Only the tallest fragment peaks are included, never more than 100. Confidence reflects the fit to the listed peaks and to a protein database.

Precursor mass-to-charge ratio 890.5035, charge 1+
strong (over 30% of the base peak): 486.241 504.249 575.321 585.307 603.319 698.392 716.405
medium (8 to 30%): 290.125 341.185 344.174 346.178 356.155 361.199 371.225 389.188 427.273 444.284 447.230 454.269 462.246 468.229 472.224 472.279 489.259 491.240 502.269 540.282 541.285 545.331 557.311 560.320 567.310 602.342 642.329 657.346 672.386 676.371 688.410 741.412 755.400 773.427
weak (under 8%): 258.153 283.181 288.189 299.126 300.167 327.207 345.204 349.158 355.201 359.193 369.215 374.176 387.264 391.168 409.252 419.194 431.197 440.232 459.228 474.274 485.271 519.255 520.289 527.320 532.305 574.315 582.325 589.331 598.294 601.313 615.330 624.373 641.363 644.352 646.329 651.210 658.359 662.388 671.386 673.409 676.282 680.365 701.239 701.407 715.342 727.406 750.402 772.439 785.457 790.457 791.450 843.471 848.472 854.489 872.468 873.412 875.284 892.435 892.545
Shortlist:
1) TIMTGVIGV: secure
Elemental formula: C39H71N9O12S; Matched intensity: 49%; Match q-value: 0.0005; Organism: Homo sapiens; Order taken from the database: T1-I2
Peaks accounted for:
b6 603.319
b6-H2O 585.307
b5-H2O 486.241
b7 716.405
a6 575.321
b5 504.249
b7-H2O 698.392
y7 676.371
a7 688.410
internal MTGV 389.188
y6 545.331
b4 447.230
internal TGVI 371.225
b8 773.427
b3 346.178
y5 444.284
internal GVIG 327.207
y6-H2O 527.320
y4 387.264
y3 288.189
y7-H2O 658.359

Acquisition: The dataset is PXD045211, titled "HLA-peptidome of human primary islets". The analysed material came from Homo sapiens. Recorded for this sample: material: pancreatic islets; clinical group: non-diabetic donor; treatment: none (untreated); extract: HLA class I-bound peptides (W6/32 immunoprecipitation). No protease step here; the peptides were measured undigested. What were the spectra measured on? timsTOF SCP.